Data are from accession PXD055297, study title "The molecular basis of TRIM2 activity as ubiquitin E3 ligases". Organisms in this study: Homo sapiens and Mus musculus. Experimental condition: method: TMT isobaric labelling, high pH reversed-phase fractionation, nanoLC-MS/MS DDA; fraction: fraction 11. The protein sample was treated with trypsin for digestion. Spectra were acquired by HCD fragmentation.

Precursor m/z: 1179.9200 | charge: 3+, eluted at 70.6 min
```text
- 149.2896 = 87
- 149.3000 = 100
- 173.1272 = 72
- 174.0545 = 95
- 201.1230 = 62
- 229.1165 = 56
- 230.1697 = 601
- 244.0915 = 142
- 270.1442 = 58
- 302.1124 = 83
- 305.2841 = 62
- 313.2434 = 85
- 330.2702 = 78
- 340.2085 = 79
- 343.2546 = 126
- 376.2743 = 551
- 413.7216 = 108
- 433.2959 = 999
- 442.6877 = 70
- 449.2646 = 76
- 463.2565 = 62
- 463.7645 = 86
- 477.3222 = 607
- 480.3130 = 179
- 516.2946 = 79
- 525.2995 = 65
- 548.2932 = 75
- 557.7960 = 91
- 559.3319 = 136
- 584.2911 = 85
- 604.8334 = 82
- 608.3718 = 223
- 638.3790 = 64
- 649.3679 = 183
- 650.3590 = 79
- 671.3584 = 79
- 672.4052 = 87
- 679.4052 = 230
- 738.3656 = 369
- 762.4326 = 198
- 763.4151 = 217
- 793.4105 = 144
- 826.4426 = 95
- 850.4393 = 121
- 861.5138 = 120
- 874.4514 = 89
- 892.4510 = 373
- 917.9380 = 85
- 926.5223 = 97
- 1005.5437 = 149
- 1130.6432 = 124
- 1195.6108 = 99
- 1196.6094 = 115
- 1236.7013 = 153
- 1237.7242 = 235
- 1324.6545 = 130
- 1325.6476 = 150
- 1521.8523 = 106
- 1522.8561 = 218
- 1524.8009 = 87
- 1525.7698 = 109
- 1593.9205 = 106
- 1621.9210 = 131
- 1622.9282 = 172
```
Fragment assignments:
| m/z | ion |
|---|---|
| 230.17 | tag ion |
| 340.21 | b4++ |
| 343.25 | b1+ |
| 376.27 | y1+ |
| 413.72 | b5++ |
| 463.26 | b6++ |
| 477.32 | y2+ |
| 480.31 | b2+ |
| 548.29 | b8-H2O++ |
| 604.83 | b9-H2O++ |
| 608.37 | b3+ |
| 649.37 | y4+ |
| 679.41 | b4+ |
| 763.42 | y5+ |
| 826.44 | b5+ |
| 861.51 | b6-CH4SO+ |
| 874.45 | y6-H2O+ |
| 892.45 | y6+ |
| 1005.54 | y7+ |
| 1195.61 | y8+ |
| 1196.61 | y8+ 13C |
| 1324.65 | y9+ |
| 1325.65 | y9+ 13C |
Suggested sequence: [+229.1629]-IHQAM[+15.9949]VTSLNEDNESVTVEW[+3.9949]IENGDTK[+229.1629] - 90%
Theoretical neutral mass: 3536.7347 Da | Explained intensity: 46% | Cleavages seen: 14 of 26 | Measured neutral mass: 3536.738 Da | Residues whose order the peaks leave open: T7-V18, G24-D25